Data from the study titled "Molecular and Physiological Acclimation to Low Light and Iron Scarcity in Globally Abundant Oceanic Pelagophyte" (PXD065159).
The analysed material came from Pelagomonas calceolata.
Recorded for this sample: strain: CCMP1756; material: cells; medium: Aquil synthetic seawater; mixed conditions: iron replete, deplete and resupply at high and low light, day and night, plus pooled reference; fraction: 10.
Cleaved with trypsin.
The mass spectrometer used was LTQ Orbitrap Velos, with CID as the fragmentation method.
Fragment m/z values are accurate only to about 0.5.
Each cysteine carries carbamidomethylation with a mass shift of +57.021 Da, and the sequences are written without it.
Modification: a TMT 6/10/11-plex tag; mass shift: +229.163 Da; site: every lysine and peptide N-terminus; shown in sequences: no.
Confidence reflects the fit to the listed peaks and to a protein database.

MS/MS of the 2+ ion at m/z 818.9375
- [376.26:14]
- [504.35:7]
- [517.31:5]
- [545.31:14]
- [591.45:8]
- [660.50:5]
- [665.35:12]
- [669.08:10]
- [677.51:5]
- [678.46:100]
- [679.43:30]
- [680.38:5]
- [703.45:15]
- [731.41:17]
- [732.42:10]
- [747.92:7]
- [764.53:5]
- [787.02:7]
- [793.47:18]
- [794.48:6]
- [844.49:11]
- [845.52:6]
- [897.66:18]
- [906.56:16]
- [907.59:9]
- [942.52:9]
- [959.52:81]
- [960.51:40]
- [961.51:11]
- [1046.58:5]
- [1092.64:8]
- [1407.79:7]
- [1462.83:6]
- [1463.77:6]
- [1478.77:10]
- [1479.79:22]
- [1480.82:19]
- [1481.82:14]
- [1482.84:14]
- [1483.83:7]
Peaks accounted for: {"376.26": "y1", "504.35": "y2", "591.45": "y3", "678.46": "y4", "793.47": "y5", "906.56": "y6", "1092.64": "y7", "545.31": "b3", "731.41": "b4", "844.49": "b5", "959.52": "b6", "1046.58": "b7", "660.50": "y4-H2O", "942.52": "b6-NH3", "517.31": "a3", "703.45": "a4", "679.43": "y4 13C", "732.42": "b4 13C", "794.48": "y5 13C", "845.52": "b5 13C", "907.59": "y6 13C", "960.51": "b6 13C"}
Putative peptide: SNNWLDSSQK (prob. 0.99)
Theoretical neutral mass: 1635.8622 Da
Error: -1.1 ppm
Matched intensity: 70%
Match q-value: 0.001